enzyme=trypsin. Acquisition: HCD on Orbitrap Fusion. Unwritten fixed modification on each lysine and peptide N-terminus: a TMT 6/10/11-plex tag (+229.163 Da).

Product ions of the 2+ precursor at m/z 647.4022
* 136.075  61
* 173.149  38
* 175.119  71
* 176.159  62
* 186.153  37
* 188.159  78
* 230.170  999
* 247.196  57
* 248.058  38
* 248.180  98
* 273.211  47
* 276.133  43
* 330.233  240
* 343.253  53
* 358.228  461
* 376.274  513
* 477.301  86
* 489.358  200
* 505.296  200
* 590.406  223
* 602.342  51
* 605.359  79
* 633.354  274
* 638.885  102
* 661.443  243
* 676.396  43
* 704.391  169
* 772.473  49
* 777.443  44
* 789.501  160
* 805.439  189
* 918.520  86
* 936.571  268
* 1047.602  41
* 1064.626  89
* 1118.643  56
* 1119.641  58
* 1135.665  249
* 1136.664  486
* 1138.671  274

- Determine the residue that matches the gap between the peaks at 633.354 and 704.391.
  Observed difference: 71.037. Matching residue: alanine (A). Residue mass: 71.037.

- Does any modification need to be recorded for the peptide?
  No modification to report.

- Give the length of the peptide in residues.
  Residues: 7.

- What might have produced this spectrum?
  QFQATLK, probability 99%

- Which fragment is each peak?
  y1 = 376.274; y2 = 489.358; y3 = 590.406; y4 = 661.443; y5 = 789.501; y6 = 936.571; b1 = 358.228; b2 = 505.296; b3 = 633.354; b4 = 704.391; b5 = 805.439; b6 = 918.520; y5-17 = 772.473; a1 = 330.233; a2 = 477.301; a3 = 605.359; a4 = 676.396; a5 = 777.443; prec-17^2+ = 638.885; int FQ = 276.133; tag ion = 230.170

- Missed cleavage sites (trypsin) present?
  Missed sites: 0.

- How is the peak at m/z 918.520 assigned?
  The peak at m/z 918.520 comes from b6, that is, the first 6 residues (QFQATL), charge 1+.

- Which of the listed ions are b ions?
  b1, b2, b3, b4, b5 and b6.

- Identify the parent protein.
  GH08205p (Dmel\CG3906, Q9W1N9), residues 199 to 205.